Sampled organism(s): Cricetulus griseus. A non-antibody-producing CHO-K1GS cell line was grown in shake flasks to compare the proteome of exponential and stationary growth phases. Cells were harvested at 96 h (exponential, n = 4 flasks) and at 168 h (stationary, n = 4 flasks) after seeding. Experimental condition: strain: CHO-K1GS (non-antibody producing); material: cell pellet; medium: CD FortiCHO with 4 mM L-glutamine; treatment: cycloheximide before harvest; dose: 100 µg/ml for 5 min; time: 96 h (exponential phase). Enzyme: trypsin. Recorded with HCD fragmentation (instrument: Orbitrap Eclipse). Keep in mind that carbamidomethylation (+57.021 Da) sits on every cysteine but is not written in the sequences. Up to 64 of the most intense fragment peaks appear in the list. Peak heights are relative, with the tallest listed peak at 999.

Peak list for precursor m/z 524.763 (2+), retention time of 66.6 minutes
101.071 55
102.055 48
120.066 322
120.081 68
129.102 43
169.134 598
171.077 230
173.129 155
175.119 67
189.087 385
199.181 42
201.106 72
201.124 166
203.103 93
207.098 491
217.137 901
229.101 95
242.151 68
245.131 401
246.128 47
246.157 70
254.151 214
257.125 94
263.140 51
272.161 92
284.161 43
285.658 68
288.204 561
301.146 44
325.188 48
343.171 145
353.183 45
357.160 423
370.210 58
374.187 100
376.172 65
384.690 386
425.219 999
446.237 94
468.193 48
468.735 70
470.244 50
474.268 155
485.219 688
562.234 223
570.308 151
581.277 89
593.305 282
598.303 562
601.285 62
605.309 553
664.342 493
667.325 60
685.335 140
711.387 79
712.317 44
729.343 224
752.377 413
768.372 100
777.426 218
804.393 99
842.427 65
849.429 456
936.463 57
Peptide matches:
1. LMPMQQIST, firm, 99%
Modified residues: none; Cleavages seen: 5 of 8; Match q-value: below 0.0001; Precursor neutral mass: 1047.511 Da
Explained peaks:
ion	m/z
y1	120.066
y2	207.098
y7	804.393
b2	245.131
b5	601.285
b6	729.343
b7	842.427
y1-H2O	102.055
y2-H2O	189.087
b6-NH3	712.317
a2	217.137
PMQ internal	357.160
QQI internal	370.210
PMQQ internal	485.219
PMQQI internal	598.303
PMQQIS internal	685.335
immonium Q	101.071
Probable co-eluting peptide: LSPFMADIR (2+), giving y1 175.119, b2 201.124, y2 288.204, y4 474.268, y5 605.309, y6 752.377, y7 849.429, y8 936.463